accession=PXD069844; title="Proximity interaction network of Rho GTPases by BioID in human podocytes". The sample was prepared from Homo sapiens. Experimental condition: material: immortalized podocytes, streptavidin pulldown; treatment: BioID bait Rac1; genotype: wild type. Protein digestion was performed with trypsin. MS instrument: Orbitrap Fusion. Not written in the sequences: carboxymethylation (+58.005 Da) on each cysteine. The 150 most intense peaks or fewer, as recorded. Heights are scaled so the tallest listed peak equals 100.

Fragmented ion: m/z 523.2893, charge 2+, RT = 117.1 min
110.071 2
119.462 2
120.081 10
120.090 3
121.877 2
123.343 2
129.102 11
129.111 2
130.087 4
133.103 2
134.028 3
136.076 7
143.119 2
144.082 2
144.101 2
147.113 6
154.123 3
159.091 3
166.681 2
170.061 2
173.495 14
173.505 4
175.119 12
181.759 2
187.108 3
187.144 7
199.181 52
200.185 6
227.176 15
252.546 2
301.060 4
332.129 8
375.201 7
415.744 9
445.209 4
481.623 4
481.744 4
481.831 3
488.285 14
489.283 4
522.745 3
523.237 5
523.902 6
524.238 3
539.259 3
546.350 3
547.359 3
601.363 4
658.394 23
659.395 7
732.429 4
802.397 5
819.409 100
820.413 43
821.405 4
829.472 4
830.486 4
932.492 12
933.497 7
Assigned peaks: y7 = 819.409 | a2 = 199.181 | y7 isotope = 820.413 | y6 = 658.394 | b2 = 227.176 | y4 = 488.285 | y8 = 932.492 | y1 = 175.119 | internal-LCG = 332.129 | y6 isotope = 659.395 | y3 = 375.201 | y8 isotope = 933.497 | a2 isotope = 200.185 | y5 = 601.363 | b4 = 445.209
Peptide: LLCGLLAER
Estimated confidence: high, 99%
Modifications: only the fixed ones
Formula: C45H80N12O14S
Monoisotopic mass: 1044.5638 Da
Organism: Homo sapiens
Measured neutral mass: 1044.564 Da
Residues whose order the peaks leave open: A7-E8